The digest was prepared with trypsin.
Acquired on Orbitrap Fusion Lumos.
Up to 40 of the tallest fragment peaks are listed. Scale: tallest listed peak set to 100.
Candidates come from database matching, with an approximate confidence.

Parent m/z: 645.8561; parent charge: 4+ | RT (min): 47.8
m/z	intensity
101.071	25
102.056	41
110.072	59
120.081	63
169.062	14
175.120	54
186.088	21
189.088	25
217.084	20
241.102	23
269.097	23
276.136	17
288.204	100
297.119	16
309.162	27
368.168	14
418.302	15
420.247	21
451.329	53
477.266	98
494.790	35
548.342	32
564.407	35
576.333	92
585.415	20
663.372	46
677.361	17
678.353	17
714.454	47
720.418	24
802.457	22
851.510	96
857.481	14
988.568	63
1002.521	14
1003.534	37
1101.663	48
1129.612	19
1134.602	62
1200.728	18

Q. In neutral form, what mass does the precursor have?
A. 2579.395 Da; that is (m/z − 1.00728) times 4.

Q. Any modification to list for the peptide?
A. Yes. Modification list: a TMTpro tag on the N-terminus.

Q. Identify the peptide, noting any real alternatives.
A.
* [TMTpro]-DGVSEGQFQQVLHHELLAIR (confident, 99%)

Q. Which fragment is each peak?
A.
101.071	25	immonium Q
102.056	41	immonium E
110.072	59	immonium H
120.081	63	immonium F
169.062	14	?
175.120	54	y1
186.088	21	GQ internal
189.088	25	SE-CO internal
217.084	20	SE internal
241.102	23	?
269.097	23	?
276.136	17	QF internal
288.204	100	y2
297.119	16	?
309.162	27	?
368.168	14	?
418.302	15	?
420.247	21	b1
451.329	53	?
477.266	98	b2
494.790	35	y8^2
548.342	32	a3
564.407	35	?
576.333	92	b3
585.415	20	y5
663.372	46	b4
677.361	17	?
678.353	17	?
714.454	47	y6
720.418	24	y12-NH3^2
802.457	22	y13^2
851.510	96	y7
857.481	14	y14-H2O^2
988.568	63	y8
1002.521	14	?
1003.534	37	?
1101.663	48	y9
1129.612	19	?
1134.602	62	?
1200.728	18	y10